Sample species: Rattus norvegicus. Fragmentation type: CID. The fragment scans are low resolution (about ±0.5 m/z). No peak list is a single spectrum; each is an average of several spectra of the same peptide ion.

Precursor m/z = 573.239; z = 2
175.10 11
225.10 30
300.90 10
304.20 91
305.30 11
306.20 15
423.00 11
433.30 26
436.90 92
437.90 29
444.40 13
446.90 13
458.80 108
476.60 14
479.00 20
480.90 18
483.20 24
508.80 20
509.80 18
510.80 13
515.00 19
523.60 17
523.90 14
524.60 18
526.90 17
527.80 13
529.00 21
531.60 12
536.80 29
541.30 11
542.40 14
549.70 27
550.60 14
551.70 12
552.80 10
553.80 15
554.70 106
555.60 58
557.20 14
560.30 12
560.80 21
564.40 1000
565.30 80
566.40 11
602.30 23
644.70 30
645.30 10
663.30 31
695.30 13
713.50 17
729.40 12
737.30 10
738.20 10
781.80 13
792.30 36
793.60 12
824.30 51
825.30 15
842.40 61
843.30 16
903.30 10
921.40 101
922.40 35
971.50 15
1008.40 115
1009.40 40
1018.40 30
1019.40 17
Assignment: HSEETEEER (0.99)
Modified residues: none
Calculated mass: 1144.4633 Da
Explained intensity: 58%
Bonds covered: 6 of 8
Protein match: Secretogranin-1 (Chgb, O35314)
Taxon: Rattus norvegicus
Residues whose order the peaks leave open: T5-E6, E8-R9
Peak annotations: 304.20 y2+; 433.30 y3+; 663.30 y5+; 792.30 y6+; 921.40 y7+; 1008.40 y8+; 225.10 b2+; 483.20 b4+; 842.40 b7+; 824.30 b7-H2O+; 564.40 precursor-H2O++; 825.30 b7-H2O+ isotope; 843.30 b7+ isotope; 922.40 y7+ isotope; 1009.40 y8+ isotope